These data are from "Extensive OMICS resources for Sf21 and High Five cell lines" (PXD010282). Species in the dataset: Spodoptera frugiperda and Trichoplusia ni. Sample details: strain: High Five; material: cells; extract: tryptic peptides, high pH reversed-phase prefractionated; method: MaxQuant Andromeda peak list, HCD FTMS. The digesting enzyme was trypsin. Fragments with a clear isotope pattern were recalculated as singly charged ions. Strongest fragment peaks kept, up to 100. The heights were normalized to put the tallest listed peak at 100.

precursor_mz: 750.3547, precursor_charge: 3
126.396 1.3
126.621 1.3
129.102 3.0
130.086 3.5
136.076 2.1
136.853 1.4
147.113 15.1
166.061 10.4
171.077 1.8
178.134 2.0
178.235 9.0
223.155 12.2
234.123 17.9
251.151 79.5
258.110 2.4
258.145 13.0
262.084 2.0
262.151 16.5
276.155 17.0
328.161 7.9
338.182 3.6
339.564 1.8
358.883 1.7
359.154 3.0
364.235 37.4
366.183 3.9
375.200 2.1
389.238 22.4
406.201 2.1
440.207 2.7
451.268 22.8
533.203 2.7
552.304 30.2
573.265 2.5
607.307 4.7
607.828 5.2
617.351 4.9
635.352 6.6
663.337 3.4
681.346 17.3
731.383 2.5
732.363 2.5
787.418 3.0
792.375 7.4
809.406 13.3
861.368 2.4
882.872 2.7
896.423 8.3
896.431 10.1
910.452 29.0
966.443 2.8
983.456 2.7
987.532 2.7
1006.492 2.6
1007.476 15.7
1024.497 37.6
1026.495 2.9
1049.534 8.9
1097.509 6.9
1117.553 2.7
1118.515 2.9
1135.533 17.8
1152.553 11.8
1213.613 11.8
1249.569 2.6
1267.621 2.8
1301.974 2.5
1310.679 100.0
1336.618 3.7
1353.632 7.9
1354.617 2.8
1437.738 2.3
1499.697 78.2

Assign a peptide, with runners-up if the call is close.
LHISPSNM[Oxidation]SNQNTQEYLEK
Assignment confidence: 99%

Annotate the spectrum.
y1 at 147.113, y2 at 276.155, y3 at 389.238, y4 at 552.304, y5 at 681.346, y6 at 809.406, y7 at 910.452, y8 at 1024.497, y9 at 1152.553, y11 at 1353.632, b2 at 251.151, b3 at 364.235, b4 at 451.268, b6 at 635.352, b7++ at 375.200, b8 at 896.431, b9 at 983.456, b10 at 1097.509, y1-H2O at 129.102, y1-NH3 at 130.086, y2-H2O at 258.145, y5-H2O at 663.337, y6-NH3 at 792.375, y8-H2O at 1006.492, y8-NH3 at 1007.476, y9-NH3 at 1135.533, y10-NH3 at 1249.569, b7-H2O at 731.383, b7-NH3 at 732.363, b8-NH3++ at 440.207, b9-NH3 at 966.443, a2 at 223.155, int(QE) at 258.110, int(NM[Oxidation]) at 262.084, int(HIS) at 338.182, int(TQE) at 359.154, int(EYL) at 406.201, int(PSNM[Oxidation]S) at 533.203, imm. Y at 136.076

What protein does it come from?
Histone deacetylase (LOC113496752, A0A7E5VU84, Trichoplusia ni), residues 344 to 362.